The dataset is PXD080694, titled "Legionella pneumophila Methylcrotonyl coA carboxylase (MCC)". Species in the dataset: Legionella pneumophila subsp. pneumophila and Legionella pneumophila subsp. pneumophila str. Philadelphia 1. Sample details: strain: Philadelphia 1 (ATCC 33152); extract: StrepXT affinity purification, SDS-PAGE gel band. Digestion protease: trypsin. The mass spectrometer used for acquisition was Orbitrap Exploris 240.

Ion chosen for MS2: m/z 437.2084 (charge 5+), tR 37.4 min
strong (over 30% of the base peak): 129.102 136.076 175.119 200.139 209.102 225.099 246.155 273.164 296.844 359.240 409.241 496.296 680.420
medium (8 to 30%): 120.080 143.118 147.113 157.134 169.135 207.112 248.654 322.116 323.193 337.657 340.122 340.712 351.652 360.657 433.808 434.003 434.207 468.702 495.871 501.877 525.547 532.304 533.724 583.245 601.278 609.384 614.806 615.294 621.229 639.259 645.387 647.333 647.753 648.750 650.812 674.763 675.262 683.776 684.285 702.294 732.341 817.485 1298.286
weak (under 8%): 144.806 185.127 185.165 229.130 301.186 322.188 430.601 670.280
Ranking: {"HSGVSD[Dehydrated]HYAENDAHALHLAR": "doubtful", "HSGVS[Dehydrated]DHYAENDAHALHLAR": "doubtful", "HSGVSDHYAEND[Dehydrated]AHALHLAR": "doubtful", "HSGVSDHYAE[Dehydrated]NDAHALHLAR": "doubtful"}
Too few site-determining ions to place the modification firmly.
Protein: Propionyl CoA carboxylase beta subunit (lpg1827, Q5ZUH1)
Location: 241-260
Assignments under the best match:
| m/z | ion |
|---|---|
| 136.076 | Y immonium |
| 157.134 | int. AL-CO |
| 175.119 | y1 |
| 185.127 | int. AL |
| 209.102 | int. AH |
| 225.099 | b2 |
| 229.130 | y2-NH3 |
| 246.155 | y2 |
| 248.654 | y4++ |
| 273.164 | y7+++ |
| 296.844 | y8+++ |
| 322.116 | int. SD[Dehydrated]H |
| 322.188 | int. HAL |
| 340.712 | y6++ |
| 351.652 | b7++ |
| 359.240 | y3 |
| 409.241 | y7++ |
| 433.808 | prec-NH3^5 |
| 468.702 | b9++ |
| 496.296 | y4 |
| 601.278 | y16+++ |
| 609.384 | y5 |
| 614.806 | y11-H2O++ |
| 647.753 | b12++ |
| 674.763 | b13-NH3++ |
| 680.420 | y6 |
| 684.285 | b7-H2O |
| 702.294 | b7 |
| 817.485 | y7 |